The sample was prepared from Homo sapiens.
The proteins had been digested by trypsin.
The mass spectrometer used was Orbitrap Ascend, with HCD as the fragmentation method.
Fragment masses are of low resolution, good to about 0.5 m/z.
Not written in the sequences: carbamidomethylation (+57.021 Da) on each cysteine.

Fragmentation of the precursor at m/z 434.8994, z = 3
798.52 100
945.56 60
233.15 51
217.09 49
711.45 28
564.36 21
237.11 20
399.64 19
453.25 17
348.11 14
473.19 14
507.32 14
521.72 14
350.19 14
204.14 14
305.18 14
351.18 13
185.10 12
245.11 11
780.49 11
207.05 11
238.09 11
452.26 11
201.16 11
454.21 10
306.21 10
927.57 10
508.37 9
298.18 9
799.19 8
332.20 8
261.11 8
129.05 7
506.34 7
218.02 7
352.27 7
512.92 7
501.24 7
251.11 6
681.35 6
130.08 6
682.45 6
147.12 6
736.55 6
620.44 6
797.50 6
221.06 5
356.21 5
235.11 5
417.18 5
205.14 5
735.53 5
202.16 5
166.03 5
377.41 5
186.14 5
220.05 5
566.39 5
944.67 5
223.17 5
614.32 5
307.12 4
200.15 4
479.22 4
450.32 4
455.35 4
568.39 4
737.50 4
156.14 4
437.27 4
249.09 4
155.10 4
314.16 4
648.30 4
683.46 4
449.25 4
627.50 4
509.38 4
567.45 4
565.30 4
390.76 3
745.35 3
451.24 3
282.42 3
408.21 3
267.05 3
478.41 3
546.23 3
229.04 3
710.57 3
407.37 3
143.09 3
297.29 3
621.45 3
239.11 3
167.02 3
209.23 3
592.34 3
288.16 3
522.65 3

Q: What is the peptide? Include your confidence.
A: FLPFSFEHIR[Label:13C(6)15N(4)] (0.99)

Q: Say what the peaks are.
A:
185.10  y1
233.15  a2
298.18  y2
356.21  y5²⁺
399.64  y6²⁺
473.19  y7²⁺
521.72  y8²⁺
564.36  y4
565.30  y4 M+1
592.34  b5
711.45  y5
780.49  y6-H2O
798.52  y6
927.57  y7-H2O
945.56  y7

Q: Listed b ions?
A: b5.